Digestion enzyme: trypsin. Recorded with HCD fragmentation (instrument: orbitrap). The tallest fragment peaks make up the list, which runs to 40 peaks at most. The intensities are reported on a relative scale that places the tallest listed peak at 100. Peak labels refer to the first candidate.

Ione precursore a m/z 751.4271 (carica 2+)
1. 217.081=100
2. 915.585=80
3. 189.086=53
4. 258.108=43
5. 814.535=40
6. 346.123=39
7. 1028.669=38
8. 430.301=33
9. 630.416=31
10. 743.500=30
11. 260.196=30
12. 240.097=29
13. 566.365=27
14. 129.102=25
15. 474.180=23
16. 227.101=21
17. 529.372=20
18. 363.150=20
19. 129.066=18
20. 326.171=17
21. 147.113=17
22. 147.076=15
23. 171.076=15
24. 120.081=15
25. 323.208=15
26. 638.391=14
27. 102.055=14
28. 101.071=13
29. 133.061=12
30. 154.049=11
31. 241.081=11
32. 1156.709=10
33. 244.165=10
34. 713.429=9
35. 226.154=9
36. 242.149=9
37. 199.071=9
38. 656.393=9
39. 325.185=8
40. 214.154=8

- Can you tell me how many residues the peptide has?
  The peptide is 14 residues long.

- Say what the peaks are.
  101.071 = immonium Q; 102.055 = immonium E; 129.102 = y1-H2O; 147.113 = y1; 189.086 = a2; 199.071 = b2-H2O; 214.154 = internal-QL-CO; 217.081 = b2; 240.097 = internal-EQ-H2O; 242.149 = internal-QL; 258.108 = internal-EQ; 260.196 = y2; 346.123 = b3; 430.301 = y4; 474.180 = b4; 529.372 = y5; 630.416 = y6; 743.500 = y7; 814.535 = y8; 915.585 = y9; 1028.669 = y10

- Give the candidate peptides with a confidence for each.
  SEEQLTALTVGILK - secure

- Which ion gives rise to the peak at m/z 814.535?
  The m/z 814.535 peak is y8, meaning the last 8 residues (ALTVGILK), charge 1+.

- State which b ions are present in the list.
  b2, b3 and b4.